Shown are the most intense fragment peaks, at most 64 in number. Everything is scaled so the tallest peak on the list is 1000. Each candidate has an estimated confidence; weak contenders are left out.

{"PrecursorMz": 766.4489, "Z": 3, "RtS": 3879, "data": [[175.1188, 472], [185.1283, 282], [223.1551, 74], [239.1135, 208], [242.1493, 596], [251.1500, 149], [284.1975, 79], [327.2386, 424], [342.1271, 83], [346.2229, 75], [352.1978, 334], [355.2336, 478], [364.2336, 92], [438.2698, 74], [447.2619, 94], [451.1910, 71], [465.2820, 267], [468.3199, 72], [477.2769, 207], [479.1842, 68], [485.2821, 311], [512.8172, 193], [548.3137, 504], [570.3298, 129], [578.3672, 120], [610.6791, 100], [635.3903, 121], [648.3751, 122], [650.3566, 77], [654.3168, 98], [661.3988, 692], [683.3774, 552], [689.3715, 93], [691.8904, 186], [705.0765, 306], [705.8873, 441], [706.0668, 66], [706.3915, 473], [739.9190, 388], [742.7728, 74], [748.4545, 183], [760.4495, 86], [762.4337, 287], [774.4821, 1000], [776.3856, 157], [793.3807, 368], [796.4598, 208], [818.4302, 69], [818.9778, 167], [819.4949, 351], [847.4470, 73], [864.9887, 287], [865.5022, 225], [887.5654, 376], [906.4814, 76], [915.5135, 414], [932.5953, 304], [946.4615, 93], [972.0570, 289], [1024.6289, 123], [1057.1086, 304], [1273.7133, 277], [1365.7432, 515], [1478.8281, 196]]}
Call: AIGIITHILPEDHLLLASSKR [confident]
Calculated mass: 2296.3267 Da | Error: -0.8 ppm | Share of listed intensity explained: 80% | Bonds covered: 17 of 20 | Organism: Homo sapiens | Measured neutral mass: 2296.325 Da
Assignments: 774.4821 y7, 661.3988 y6, 242.1493 b3, 683.3774 y12(2+), 1365.7432 y12, 548.3137 y5, 355.2336 b4, 706.3915 b13(2+) 13C, 175.1188 y1, 705.8873 b13(2+), 327.2386 a4, 915.5135 y16(2+), 739.9190 y13(2+), 887.5654 y8, 352.1978 internal-ITH, 705.0765 y19(3+), 932.5953 b9, 1057.1086 y19(2+), 972.0570 y17(2+), 762.4337 b14(2+), 864.9887 y15(2+), 185.1283 b2, 1273.7133 b12, 465.2820 internal-IITH, 796.4598 y14(2+), 239.1135 internal-TH, 477.2769 y4, 1478.8281 y13, 512.8172 y9(2+), 818.9778 b15(2+), 251.1500 internal-HI, 570.3298 y10(2+), 1024.6289 y9, 364.2336 internal-HIL, 760.4495 p-18(3+), 342.1271 internal-PED, 284.1975 internal-IGI, 223.1551 internal-HI-28, 742.7728 y20(3+), 468.3199 b5, 479.1842 internal-PEDH

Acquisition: The sample comes from Homo sapiens. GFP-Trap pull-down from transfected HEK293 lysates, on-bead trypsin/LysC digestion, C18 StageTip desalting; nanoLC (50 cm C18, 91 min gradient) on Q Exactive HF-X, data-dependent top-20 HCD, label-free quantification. Sample details: strain: HEK293; material: cell lysate; extract: GFP-Trap affinity pull-down. Protease: trypsin. Peptides were fragmented with HCD and the spectra were recorded on Q Exactive HF-X.